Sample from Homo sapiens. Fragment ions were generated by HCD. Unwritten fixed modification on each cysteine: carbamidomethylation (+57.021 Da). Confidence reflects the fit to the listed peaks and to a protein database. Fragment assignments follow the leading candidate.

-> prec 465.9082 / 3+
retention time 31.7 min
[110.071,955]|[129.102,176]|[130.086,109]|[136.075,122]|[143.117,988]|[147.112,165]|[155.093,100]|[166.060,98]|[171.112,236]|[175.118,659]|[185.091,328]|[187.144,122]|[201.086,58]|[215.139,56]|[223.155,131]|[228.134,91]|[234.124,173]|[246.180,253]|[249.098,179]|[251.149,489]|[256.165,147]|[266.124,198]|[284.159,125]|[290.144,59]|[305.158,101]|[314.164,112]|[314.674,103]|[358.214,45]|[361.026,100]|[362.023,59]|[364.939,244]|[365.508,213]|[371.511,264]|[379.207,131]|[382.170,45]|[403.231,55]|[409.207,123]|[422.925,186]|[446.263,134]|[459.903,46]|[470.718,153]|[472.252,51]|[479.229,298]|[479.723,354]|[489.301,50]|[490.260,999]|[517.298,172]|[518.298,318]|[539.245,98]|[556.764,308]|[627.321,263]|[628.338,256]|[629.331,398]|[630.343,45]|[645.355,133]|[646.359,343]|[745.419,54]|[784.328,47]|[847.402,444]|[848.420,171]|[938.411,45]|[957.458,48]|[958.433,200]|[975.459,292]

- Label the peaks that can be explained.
  490.260,y4
143.117,a2
110.071,imm H
175.118,y1
251.149,internal LH
847.402,y7
479.723,y8-17(2+)
556.764,y9(2+)
479.229,y8-18(2+)
975.459,y8
371.511,y9(3+)
627.321,y5
171.112,b2
958.433,y8-17
266.124,internal HQ
379.207,internal LHQ
223.155,internal LH-28
409.207,y10(3+)
136.075,imm Y
314.164,y5(2+)
305.158,y5-18(2+)
290.144,y2
403.231,y3
472.252,y4-18
957.458,y8-18
459.903,parent-18(3+)

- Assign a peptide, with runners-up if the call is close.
  1) GLLHQGYHSLDR, probability 99%